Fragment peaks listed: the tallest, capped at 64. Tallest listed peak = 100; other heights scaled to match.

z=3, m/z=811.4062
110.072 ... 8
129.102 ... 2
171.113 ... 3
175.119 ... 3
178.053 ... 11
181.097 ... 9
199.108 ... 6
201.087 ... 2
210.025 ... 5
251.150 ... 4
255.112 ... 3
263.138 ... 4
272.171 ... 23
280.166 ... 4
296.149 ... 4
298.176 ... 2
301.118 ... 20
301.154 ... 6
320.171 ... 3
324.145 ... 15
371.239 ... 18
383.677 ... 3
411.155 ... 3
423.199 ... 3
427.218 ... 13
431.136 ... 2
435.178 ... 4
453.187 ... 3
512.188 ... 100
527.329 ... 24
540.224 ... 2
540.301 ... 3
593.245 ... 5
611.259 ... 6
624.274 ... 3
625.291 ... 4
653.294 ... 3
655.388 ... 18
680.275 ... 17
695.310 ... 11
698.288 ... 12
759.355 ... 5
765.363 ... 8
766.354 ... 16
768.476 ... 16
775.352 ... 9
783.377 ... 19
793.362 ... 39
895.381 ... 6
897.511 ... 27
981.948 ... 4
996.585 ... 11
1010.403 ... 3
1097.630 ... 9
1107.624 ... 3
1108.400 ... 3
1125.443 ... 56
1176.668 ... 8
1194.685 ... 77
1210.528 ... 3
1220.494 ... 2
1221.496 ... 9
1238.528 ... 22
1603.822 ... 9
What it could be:
1. PPNNSNAAEDDLPTVELQGVVPR (99%)
Formula: C103H166N30O38; Calculated monoisotopic mass: 2431.1979 Da; Bond coverage: 16 of 22; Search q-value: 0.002; Protein's organism: Homo sapiens; Observed mass: 2431.197 Da; Stretches of unproven order: P1-N4, S5-N6, G19-V20
Fragment matches:
- y1, 175.119
- y2, 272.171
- y3, 371.239
- y5, 527.329
- y6, 655.388
- y7, 768.476
- y8, 897.511
- y9, 996.585
- y10, 1097.630
- y11, 1194.685
- b4, 423.199
- b6, 624.274
- b7, 695.310
- b8, 766.354
- b9, 895.381
- b11, 1125.443
- b12, 1238.528
- y11-H2O, 1176.668
- b12-NH3, 1221.496
- a12, 1210.528
- internal-PT-CO, 171.113
- internal-PT-H2O, 181.097
- internal-PT, 199.108
- internal-AE, 201.087
- internal-PTV-H2O, 280.166
- internal-PTV, 298.176
- internal-DLPT, 427.218
- internal-PTVEL, 540.301

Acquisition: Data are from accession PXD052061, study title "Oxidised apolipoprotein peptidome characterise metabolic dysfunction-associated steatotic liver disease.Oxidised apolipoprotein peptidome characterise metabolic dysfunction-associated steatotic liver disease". Organism of origin: Homo sapiens. Recorded for this sample: material: serum. Note that the peptides were measured with no protease digestion. MS instrument: Q Exactive.